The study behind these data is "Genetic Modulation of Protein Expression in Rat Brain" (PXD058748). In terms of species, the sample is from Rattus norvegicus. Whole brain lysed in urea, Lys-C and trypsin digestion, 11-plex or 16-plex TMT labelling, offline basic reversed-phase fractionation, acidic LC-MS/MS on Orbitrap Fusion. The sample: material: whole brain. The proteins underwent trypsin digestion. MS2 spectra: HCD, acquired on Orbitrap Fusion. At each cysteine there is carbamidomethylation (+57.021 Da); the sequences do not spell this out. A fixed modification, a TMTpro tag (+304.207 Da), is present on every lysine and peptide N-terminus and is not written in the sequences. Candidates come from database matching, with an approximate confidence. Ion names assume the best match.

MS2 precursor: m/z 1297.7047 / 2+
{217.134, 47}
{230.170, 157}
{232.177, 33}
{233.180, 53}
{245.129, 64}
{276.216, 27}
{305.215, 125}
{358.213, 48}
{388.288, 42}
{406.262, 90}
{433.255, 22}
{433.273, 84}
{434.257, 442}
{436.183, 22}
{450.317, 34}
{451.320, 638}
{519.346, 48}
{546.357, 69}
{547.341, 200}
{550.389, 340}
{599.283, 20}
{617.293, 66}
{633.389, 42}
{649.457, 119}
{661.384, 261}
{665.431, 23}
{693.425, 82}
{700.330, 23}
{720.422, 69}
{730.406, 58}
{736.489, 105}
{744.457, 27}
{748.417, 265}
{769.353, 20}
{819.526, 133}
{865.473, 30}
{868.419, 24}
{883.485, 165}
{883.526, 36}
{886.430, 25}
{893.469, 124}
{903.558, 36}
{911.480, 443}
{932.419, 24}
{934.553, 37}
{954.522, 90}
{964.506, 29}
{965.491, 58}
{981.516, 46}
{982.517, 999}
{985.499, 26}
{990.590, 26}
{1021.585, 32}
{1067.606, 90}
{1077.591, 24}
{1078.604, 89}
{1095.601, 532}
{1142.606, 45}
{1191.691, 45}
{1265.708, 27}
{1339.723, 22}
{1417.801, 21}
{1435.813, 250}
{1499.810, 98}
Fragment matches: 217.13 = internal PF-CO; 245.13 = internal PF; 305.22 = tag ion; 358.21 = internal IPF; 406.26 = a1; 434.26 = b1; 436.18 = internal NSYA; 451.32 = y1; 519.35 = a2; 547.34 = b2; 550.39 = y2; 617.29 = internal PFLGSD; 633.39 = a3; 649.46 = y3; 661.38 = b3; 720.42 = a4; 730.41 = b4-H2O; 736.49 = y4; 748.42 = b4; 819.53 = y5-CH4SO; 883.49 = a5; 883.53 = y5; 893.47 = b5-H2O; 911.48 = b5; 934.55 = y6-CH4SO; 954.52 = a6; 964.51 = b6-H2O; 965.49 = b6-NH3; 982.52 = b6; 1021.59 = y7-CH4SO; 1067.61 = a7; 1077.59 = b7-H2O; 1078.60 = y8-CH4SO; 1095.60 = b7; 1142.61 = y8; 1191.69 = y9-CH4SO; 1265.71 = parent-CH4SO 2+; 1339.72 = b9; 1435.81 = y11-CH4SO; 1499.81 = y11
Proposed sequence: ELNSYAIPFLGSDM(+15.99)SVVK - confident
Molecular formula: C105[13C]14H190N22[15N]4O35S
Theoretical neutral mass: 2593.3959 Da
Precursor mass error: -0.4 ppm
Intensity explained: 87%
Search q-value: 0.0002
Protein: Saccharopine dehydrogenase-like oxidoreductase (Sccpdh, Q6AY30)
Order not shown by the fragments: P8-F9, G11-D13